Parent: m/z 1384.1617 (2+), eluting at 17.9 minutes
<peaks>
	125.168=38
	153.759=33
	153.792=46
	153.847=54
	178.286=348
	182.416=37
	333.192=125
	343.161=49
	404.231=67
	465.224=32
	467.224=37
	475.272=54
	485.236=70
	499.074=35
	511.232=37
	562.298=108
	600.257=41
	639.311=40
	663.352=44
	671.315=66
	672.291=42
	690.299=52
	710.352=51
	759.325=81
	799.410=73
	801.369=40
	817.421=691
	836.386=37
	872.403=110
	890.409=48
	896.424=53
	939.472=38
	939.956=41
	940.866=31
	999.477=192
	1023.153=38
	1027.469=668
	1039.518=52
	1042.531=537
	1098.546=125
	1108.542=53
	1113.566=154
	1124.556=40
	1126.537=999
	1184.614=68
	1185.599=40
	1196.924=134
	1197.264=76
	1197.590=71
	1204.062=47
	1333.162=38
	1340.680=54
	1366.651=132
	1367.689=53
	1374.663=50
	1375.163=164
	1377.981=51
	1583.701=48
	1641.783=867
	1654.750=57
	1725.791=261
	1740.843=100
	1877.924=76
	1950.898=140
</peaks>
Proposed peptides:
1. SSSVEEASLHVPSGSEAAPQPGTSAAWK (99%)
Calculated mass: 2766.3097 Da
Mass error: -0.3 ppm
Explained intensity: 77%
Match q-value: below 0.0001
Measured neutral mass: 2766.309 Da
Order not shown by the fragments: S1-V4, E5-A7, S8-L9, P12-E16, P19-Q20, P21-G22, W27-K28
Fragment matches:
333.192: y(2)
343.161: b(4)-H2O
404.231: y(3)
475.272: y(4)
485.236: PGTSAA internal
562.298: y(5)
663.352: y(6)
672.291: b(7)-H2O
690.299: b(7)
759.325: b(8)-H2O
799.410: y(8)-H2O
817.421: y(8)
872.403: b(9)-H2O
890.409: b(9)
939.472: y(19)^2
999.477: a(10)
1027.469: b(10)
1039.518: y(21)^2
1042.531: y(10)
1098.546: a(11)
1108.542: b(11)-H2O
1113.566: y(11)
1126.537: b(11)
1184.614: y(12)
1204.062: y(24)^2
1375.163: parent-H2O^2
1583.701: b(16)
1641.783: y(17)
1654.750: b(17)
1725.791: b(18)
1740.843: y(18)
1877.924: y(19)
1950.898: b(20)

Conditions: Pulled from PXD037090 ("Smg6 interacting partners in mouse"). Material from Mus musculus was analysed. Recorded for this sample: material: chromatoid body from testis; genotype: control (Smg6 floxed, Ngn3-Cre negative); extract: DDX4 immunoprecipitation (chromatoid body isolation). Proteolytic enzyme: trypsin. For these measurements the instrument was LTQ Orbitrap Elite and fragmentation was done by HCD.